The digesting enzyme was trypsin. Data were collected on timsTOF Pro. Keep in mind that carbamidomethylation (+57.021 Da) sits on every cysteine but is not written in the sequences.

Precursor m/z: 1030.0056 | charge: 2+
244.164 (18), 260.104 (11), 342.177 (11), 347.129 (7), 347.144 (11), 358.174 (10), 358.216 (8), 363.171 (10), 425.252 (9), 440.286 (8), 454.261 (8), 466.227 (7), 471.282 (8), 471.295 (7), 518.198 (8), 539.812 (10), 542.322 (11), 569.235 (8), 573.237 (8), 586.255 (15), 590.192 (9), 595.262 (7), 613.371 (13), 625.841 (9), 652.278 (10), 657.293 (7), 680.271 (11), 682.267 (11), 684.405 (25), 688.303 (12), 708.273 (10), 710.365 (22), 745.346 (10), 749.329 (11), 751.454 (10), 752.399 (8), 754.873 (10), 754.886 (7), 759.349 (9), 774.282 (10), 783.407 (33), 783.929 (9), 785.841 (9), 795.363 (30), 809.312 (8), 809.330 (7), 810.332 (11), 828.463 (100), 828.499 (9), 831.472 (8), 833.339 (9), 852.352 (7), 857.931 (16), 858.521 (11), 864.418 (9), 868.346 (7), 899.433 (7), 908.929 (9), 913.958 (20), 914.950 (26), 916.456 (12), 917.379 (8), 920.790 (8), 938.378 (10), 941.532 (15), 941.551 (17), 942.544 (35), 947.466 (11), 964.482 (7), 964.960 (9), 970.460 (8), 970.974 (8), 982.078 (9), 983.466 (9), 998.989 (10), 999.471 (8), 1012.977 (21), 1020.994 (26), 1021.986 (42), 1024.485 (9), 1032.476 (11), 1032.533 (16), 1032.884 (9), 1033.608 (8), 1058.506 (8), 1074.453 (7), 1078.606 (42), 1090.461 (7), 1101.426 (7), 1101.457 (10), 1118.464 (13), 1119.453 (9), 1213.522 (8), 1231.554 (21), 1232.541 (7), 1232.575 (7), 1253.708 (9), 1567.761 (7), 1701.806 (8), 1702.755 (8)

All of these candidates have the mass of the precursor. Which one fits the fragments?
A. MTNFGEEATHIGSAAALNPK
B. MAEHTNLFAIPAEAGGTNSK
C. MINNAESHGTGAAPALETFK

Selected: A, MTNFGEEATHIGSAAALNPK.

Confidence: 99%
Labelled peaks: 244.164 -> y2; 471.295 -> y4; 542.322 -> y5; 613.371 -> y6; 684.405 -> y7; 828.463 -> y9; 941.532 -> y10; 471.282 -> y10++; 1078.606 -> y11; 539.812 -> y11++; 625.841 -> y13++; 754.886 -> y15++; 783.407 -> y16++; 913.958 -> y18++; 964.482 -> y19++; 347.144 -> b3; 680.271 -> b6; 809.312 -> b7; 1118.464 -> b10; 1231.554 -> b11; 688.303 -> b13++; 759.349 -> b15++; 1701.806 -> b17; 454.261 -> y4-NH3; 1101.426 -> b10-NH3; 1213.522 -> b11-H2O; 785.841 -> b16-H2O++; 899.433 -> b18-H2O++; 652.278 -> a6; 1090.461 -> a10; 1020.994 -> prec-H2O++; 363.171 -> int TNF